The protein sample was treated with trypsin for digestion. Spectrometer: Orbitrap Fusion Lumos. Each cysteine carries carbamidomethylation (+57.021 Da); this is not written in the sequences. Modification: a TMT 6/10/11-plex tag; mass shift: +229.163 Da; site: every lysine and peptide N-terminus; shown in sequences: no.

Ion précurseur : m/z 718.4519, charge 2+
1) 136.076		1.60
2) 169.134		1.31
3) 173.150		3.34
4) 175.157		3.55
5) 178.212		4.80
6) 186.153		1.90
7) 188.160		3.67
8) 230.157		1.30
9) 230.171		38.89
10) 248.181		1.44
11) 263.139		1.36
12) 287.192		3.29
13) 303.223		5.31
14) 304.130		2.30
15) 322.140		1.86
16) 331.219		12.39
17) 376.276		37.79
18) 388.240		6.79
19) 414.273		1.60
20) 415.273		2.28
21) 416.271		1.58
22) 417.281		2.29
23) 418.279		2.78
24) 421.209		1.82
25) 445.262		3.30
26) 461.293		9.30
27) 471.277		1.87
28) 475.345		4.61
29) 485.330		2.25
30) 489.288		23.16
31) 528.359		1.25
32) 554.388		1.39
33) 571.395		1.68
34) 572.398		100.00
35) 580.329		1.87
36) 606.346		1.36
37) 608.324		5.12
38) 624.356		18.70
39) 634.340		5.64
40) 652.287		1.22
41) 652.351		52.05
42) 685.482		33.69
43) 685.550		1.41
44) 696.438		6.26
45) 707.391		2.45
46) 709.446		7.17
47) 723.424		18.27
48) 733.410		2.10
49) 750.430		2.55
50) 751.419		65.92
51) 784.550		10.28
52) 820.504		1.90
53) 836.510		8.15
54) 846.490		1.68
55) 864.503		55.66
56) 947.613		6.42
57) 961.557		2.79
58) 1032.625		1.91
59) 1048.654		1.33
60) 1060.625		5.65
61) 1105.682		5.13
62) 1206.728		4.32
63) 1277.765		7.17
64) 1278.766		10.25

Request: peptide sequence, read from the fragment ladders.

The precursor at m/z 718.4519 with charge 2+ has a neutral mass of 1434.889 Da.

y ladder from the C-terminus, baseline water + proton = 19.018:
y1 376.276: +357.258 = K(+229.16)
y2 475.345: +99.069 = V
y3 572.398: +97.053 = P
y4 685.482: +113.084 = L/I
y5 784.550: +99.068 = V
y6 947.613: +163.063 = Y
y7 1048.654: +101.041 = T
y8 1105.682: +57.028 = G
Mass difference, last y ion to MH+: 330.21 = T with the terminal +229.16

b ions read from the N-terminal end; the starting point is a proton (1.007):
b1 331.219: +330.212 = T with the terminal +229.16
b2 388.240: +57.021 = G
b3 489.288: +101.048 = T
b4 652.351: +163.063 = Y
b5 751.419: +99.068 = V
b6 864.503: +113.084 = L/I
b7 961.557: +97.054 = P
b8 1060.625: +99.068 = V
MH+ less water exceeds the last b ion by 357.26, corresponding to K(+229.16)

The peptide TGTYVLPVK is the match, with a theoretical mass of 1434.885 Da. The mass differences alone cannot distinguish L from I.

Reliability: 99%
Peak identities: 136.076 is immonium Y, 230.171 is intact tag, 263.139 is int(YV), 303.223 is a1, 304.130 is int(GTY-H2O), 322.140 is int(GTY), 331.219 is b1, 376.276 is y1, 388.240 is b2, 421.209 is int(GTYV), 461.293 is a3, 471.277 is b3-H2O, 475.345 is y2, 489.288 is b3, 554.388 is y3-H2O, 572.398 is y3, 624.356 is a4, 634.340 is b4-H2O, 652.351 is b4, 685.482 is y4, 709.446 is precursor-H2O 2+, 723.424 is a5, 733.410 is b5-H2O, 751.419 is b5, 784.550 is y5, 836.510 is a6, 846.490 is b6-H2O, 864.503 is b6, 947.613 is y6, 961.557 is b7, 1032.625 is a8, 1048.654 is y7, 1060.625 is b8, 1105.682 is y8